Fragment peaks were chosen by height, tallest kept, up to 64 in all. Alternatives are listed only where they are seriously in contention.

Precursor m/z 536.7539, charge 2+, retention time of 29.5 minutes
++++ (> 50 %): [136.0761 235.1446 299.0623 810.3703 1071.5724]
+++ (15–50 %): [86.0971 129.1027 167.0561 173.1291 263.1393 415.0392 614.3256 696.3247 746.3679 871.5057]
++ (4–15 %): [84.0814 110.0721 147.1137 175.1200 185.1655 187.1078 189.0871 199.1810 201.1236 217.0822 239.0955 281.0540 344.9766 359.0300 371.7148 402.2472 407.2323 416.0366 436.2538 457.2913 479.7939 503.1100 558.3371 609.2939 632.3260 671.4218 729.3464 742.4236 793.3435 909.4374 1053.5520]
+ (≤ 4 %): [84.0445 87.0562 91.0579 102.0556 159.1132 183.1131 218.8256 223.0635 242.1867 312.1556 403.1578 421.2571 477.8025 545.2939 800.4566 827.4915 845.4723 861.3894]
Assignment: YVNSSDM(+15.99)LK (99%)
Mods: oxidation on M7 | Monoisotopic mass: 1071.4907 Da | Matched intensity: 46% | Cleavages seen: 6 of 8 | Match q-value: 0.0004 | Species: Homo sapiens | Residues the ladder does not order: S5-D6, M7-L8
Annotated peaks: a2 235.14; Y immonium 136.08; y7 810.37; y7-CH4SO 746.37; y1-H2O 129.10; L/I immonium 86.10; b2 263.14; y6 696.32; y7-NH3 793.34; y8 909.44; K-NH3 immonium 84.08; y6-CH4SO 632.33; y5 609.29; y3 407.23; y1 147.11; y2-H2O 242.19; N immonium 87.06; y5-CH4SO 545.29

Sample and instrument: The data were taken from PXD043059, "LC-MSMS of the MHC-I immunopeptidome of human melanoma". The sample was taken from Homo sapiens. The sample: extract: MHC class I immunoprecipitated peptides. Peptides analyzed as is, no protease digest. The peptides were measured on orbitrap.